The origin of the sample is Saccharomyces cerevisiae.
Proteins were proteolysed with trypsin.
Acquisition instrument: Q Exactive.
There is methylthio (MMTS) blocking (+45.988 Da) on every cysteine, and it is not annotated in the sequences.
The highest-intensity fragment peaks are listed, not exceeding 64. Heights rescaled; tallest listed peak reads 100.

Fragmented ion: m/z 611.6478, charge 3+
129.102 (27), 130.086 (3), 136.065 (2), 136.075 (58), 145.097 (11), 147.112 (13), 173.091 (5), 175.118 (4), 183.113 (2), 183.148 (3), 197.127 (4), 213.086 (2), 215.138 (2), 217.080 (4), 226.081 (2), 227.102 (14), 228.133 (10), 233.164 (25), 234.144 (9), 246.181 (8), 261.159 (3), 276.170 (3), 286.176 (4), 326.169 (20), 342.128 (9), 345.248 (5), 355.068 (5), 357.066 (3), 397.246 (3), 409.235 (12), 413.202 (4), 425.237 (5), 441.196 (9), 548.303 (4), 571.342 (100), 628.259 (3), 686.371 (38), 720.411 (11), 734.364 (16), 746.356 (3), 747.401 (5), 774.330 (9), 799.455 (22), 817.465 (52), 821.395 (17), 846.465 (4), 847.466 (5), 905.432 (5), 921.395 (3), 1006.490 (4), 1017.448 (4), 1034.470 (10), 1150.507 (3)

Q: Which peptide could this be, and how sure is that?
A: IFKDTEGNELDPEVVK 99%

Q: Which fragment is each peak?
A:
147.112 y1
246.181 y2
345.248 y3
571.342 y5
286.176 y5 2+
686.371 y6
799.455 y7
261.159 b2
734.364 b6
905.432 b8
1034.470 b9
129.102 y1-H2O
130.086 y1-NH3
1017.448 b9-NH3
233.164 a2
213.086 internal DP
217.080 internal DT
227.102 internal PE
276.170 internal FK
326.169 internal LDP
342.128 internal DPE
425.237 internal PEVV
441.196 internal DPEV

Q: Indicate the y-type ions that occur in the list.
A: y1, y2, y3, y5, y6 and y7.

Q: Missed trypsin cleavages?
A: 1 in total, after K3.